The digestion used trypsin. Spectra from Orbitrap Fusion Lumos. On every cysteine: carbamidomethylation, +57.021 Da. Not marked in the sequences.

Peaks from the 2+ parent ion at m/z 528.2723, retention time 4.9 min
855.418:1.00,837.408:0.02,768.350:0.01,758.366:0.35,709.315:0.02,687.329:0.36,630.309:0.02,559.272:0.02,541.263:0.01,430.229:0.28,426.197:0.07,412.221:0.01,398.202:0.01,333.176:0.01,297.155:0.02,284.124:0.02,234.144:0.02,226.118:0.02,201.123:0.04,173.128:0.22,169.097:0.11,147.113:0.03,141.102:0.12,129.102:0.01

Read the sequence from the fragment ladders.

Precursor at m/z 528.2723 and 2+, hence neutral mass 1054.530 Da.

y ladder as read from the C-terminus, with water plus a proton (19.018) as the base:
y1 147.113: +128.095 = K
y ion 333.176: +186.063 = a gap, perhaps W, or A + D, or E + G
y ion 430.229: +97.053 = P
y ion 559.272: +129.043 = E
y ion 630.309: +71.037 = A
y ion 687.329: +57.020 = G
y ion 758.366: +71.037 = A
y ion 855.418: +97.052 = P
Gap between the last y ion and the whole peptide (MH+): 200.12 = a gap, perhaps L/I + S, or T + V

Putting the steps together: [200.12]PAGAEP[186.063]K. This is not a full sequence.

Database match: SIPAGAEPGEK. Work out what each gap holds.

200.12: SI, 200.116 by calculation
186.063: GE, 186.064 by calculation
Calculated mass 1054.529 Da; observed 1054.530 Da.

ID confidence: 99%
Ions assigned: 129.102: y1-H2O; 141.102: internal PA-CO; 147.113: y1; 169.097: internal PA; 173.128: a2; 201.123: b2; 226.118: internal PAG; 284.124: internal EPG; 297.155: internal PAGA; 333.176: y3; 412.221: y4-H2O; 426.197: internal PAGAE; 430.229: y4; 541.263: y5-H2O; 559.272: y5; 630.309: y6; 687.329: y7; 758.366: y8; 837.408: y9-H2O; 855.418: y9